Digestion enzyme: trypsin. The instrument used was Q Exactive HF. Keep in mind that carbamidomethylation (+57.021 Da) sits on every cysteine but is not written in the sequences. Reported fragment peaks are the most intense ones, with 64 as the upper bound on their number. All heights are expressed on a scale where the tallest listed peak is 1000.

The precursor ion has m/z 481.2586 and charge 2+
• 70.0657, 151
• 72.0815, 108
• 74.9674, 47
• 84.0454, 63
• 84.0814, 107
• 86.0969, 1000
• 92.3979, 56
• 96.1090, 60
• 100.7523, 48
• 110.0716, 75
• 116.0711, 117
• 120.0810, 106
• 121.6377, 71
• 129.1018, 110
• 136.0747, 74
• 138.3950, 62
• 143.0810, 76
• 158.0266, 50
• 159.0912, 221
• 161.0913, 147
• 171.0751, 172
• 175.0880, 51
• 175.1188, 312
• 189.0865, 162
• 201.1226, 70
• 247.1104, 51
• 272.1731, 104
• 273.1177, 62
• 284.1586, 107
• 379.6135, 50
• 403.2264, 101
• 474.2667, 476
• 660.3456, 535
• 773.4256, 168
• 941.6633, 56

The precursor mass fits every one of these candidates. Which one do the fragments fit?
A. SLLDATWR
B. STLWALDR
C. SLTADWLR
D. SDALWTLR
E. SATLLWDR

B. Ion matches (b and y): 2 for A, 6 for B, 3 for C, 1 for D and 1 for E.

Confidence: confident, 99%
Ion assignments:
175.12 → y1
403.23 → y3
474.27 → y4
660.35 → y5
773.43 → y6
189.09 → b2
273.12 → y2-NH3
171.08 → b2-H2O
284.16 → b3-H2O
161.09 → a2
86.10 → L/I immonium
159.09 → W immonium